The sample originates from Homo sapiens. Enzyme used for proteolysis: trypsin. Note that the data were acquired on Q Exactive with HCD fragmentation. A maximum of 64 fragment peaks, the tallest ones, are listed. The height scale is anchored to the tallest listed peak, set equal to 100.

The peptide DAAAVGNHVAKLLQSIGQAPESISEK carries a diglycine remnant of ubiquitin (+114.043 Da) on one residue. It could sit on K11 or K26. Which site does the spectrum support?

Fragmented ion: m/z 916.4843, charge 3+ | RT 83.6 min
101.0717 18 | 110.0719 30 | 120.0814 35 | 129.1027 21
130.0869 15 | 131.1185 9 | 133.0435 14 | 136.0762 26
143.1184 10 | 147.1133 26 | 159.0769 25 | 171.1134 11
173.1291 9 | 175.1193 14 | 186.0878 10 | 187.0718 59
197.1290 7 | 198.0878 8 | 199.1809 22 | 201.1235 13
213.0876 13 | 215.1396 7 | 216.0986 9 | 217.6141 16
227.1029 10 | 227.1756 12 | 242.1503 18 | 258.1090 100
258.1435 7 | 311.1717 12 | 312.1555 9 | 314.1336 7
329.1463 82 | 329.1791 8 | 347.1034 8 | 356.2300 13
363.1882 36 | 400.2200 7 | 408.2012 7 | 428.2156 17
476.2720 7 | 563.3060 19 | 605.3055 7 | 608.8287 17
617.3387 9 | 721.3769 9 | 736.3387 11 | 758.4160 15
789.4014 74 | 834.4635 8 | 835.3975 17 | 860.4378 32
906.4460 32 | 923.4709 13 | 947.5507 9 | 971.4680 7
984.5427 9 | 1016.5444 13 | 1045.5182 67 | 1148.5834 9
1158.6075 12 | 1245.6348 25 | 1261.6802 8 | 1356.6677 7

Ion evidence (y3 at 363.1882, y7 at 789.4014 and y10 at 1045.5182) fits K11, not K26. The modification is placed on K11, which gives DAAAVGNHVAK(+114.04)LLQSIGQAPESISEK.

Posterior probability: 99%
Explained peaks:
immonium Q: 101.0717
immonium H: 110.0719
y1-H2O: 129.1027
y1-NH3: 130.0869
int AV-CO: 143.1184
y1: 147.1133
a2: 159.0769
int AV: 171.1134
int SI-CO: 173.1291
int GQ: 186.0878
b2: 187.0718
int QS-H2O: 198.0878
int LL-CO: 199.1809
int SI: 201.1235
int QS: 216.0986
int PE: 227.1029
int LL: 227.1756
int LQ: 242.1503
b3: 258.1090
y2-H2O: 258.1435
int PES: 314.1336
b4: 329.1463
int K(+114.04)L: 356.2300
y3: 363.1882
a5: 400.2200
int VGNH: 408.2012
b5: 428.2156
y4: 476.2720
y5: 563.3060
b8: 736.3387
y7: 789.4014
y8: 860.4378
b10: 906.4460
y9-NH3: 971.4680
y10: 1045.5182
b11: 1148.5834
y11: 1158.6075
y12: 1245.6348
y13-NH3: 1356.6677